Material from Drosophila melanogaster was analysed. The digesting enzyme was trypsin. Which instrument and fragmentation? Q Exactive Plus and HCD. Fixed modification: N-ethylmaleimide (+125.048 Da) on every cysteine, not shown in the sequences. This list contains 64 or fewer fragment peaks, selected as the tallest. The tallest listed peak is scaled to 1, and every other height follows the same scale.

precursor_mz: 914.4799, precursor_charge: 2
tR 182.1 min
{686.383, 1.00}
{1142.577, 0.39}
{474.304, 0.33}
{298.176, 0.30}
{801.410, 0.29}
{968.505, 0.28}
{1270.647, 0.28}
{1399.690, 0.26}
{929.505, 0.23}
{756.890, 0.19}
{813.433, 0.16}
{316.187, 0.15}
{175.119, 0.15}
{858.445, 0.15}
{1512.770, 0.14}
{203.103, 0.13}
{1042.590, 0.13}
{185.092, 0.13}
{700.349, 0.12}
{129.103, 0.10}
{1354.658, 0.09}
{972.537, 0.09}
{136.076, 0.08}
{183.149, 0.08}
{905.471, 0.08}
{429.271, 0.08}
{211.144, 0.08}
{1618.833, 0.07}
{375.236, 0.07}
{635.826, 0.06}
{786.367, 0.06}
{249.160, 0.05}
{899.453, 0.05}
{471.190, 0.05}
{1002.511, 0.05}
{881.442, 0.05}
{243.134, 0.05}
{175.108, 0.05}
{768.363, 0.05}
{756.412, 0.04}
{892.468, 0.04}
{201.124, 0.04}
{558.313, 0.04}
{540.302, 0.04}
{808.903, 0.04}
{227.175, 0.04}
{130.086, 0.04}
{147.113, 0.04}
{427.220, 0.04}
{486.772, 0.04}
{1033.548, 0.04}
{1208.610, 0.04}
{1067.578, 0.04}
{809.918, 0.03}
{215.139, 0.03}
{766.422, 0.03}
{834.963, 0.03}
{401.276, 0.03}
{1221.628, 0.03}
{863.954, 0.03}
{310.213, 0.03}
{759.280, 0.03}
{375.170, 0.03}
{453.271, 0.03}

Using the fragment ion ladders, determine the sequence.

The precursor ion (m/z 914.4799, charge 2+) has a neutral mass of 1826.945 Da.

The y ions, taken from the C-terminus, build up from water plus a proton (19.018):
y1 175.119: +156.101 = R
y3 375.236: +200.117 = a mass that would fit L/I + S, or T + V
y4 474.304: +99.068 = V
y6 686.383: +212.079 = a mass that would fit D + P
y7 801.410: +115.027 = D
y8 929.505: +128.095 = K
y9 1042.590: +113.085 = L/I
y10 1270.647: +228.057 = C(+125.05)
y11 1399.690: +129.043 = E
y12 1512.770: +113.080 = L/I
The whole peptide (MH+) lies 315.18 above the last y ion, matching residues not identified by this step

b series, read from the N-terminus, beginning at a proton (1.007):
b2 203.103: +202.096 = a mass that would fit A + M, or T + T
b3 316.187: +113.084 = L/I
b4 429.271: +113.084 = L/I
b5 558.313: +129.042 = E
b6 786.367: +228.054 = C(+125.05)
b7 899.453: +113.086 = L/I
b9 1142.577: +243.124 = a mass that would fit D + K, or R + S
b11 1354.658: +212.081 = a mass that would fit D + P

What the steps support is <gap 202.096>LLECLKD<gap 212.081>V<gap 200.117>R; they leave the rest open. Leu and Ile weigh the same, so both are written L.

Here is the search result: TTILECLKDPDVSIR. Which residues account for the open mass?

202.096 Da is TT, whose residues add up to 202.095.
212.081 Da is PD, whose residues add up to 212.080.
200.117 Da is SI, whose residues add up to 200.116.
Its calculated mass is 1826.945 Da, and the precursor gives 1826.945.

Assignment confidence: 0.99
Interpreted peaks: 175.12 (y1); 375.24 (y3); 474.30 (y4); 686.38 (y6); 801.41 (y7); 929.51 (y8); 1042.59 (y9); 1270.65 (y10); 635.83 (y10++); 1399.69 (y11); 700.35 (y11++); 1512.77 (y12); 756.89 (y12++); 813.43 (y13++); 863.95 (y14++); 203.10 (b2); 316.19 (b3); 429.27 (b4); 558.31 (b5); 786.37 (b6); 899.45 (b7); 1142.58 (b9); 1354.66 (b11); 185.09 (b2-H2O); 298.18 (b3-H2O); 540.30 (b5-H2O); 768.36 (b6-H2O); 881.44 (b7-H2O); 1221.63 (b10-H2O); 175.11 (a2); 401.28 (a4); 905.47 (p-H2O++); 201.12 (internal-SI); 215.14 (internal-TI); 227.18 (internal-IL); 243.13 (internal-LE); 471.19 (internal-LEC)